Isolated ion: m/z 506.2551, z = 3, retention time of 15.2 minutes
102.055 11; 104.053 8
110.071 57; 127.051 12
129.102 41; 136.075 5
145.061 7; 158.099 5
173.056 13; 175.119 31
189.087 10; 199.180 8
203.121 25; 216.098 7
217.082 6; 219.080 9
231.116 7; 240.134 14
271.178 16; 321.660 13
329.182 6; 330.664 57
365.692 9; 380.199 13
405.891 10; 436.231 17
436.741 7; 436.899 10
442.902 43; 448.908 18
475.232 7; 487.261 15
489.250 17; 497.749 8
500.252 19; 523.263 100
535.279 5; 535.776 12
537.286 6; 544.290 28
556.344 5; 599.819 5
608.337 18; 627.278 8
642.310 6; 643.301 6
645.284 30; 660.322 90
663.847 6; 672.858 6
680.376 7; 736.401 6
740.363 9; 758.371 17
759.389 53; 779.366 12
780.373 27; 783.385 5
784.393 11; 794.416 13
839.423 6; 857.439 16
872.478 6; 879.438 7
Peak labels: 175.119 [y1 +R]; 436.231 [y3 +FN]; 523.263 [y4 +S]; 660.322 [y5 +H]; 330.664 [y5^2+]; 759.389 [y6 +V]; 380.199 [y6^2+]; 872.478 [y7 +I]; 436.741 [y7^2+]; 487.261 [y8^2+ +T]; 544.290 [y9^2+ +N]; 608.337 [y10^2+ +K]; 405.891 [y10^3+]; 672.858 [y11^2+ +E]; 448.908 [y11^3+]; 173.056 [b2 +GD]; 645.284 [b6]; 758.371 [b7 +I]; 857.439 [b8 +V]; 497.749 [b9^2+ +H]; 642.310 [y5-H2O]; 643.301 [y5-NH3]; 321.660 [y5-H2O^2+]; 535.279 [y9-H2O^2+]; 535.776 [y9-NH3^2+]; 599.819 [y10-NH3^2+]; 663.847 [y11-H2O^2+]; 627.278 [b6-H2O]; 740.363 [b7-H2O]; 839.423 [b8-H2O]; 145.061 [a2]; 500.252 [precursor-H2O^3+]; 216.098 [internal NT]; 329.182 [internal NTI]; 102.055 [Imm-E]; 110.071 [Imm-H]
Ranked matches: {"GDEKNTIVHSFNR": 0.99}
PTMs: none | Molecular formula: C64H101N21O22 | Theoretical neutral mass: 1515.7430 Da | Precursor error: +0.3 ppm | Protein: Aconitate hydratase A (Celly_0466, F0R9H9) | Location: 436-448 | Observed mass: 1515.743 Da

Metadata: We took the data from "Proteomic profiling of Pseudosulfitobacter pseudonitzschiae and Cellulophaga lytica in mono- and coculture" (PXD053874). The study's record names Cellulophaga lytica and Pseudosulfitobacter pseudonitzschiae. Recorded for this sample: material: cells from agar colonies; medium: RMAR agar (1.2% agar). Digest: trypsin. Measured on Orbitrap Exploris 480 (HCD).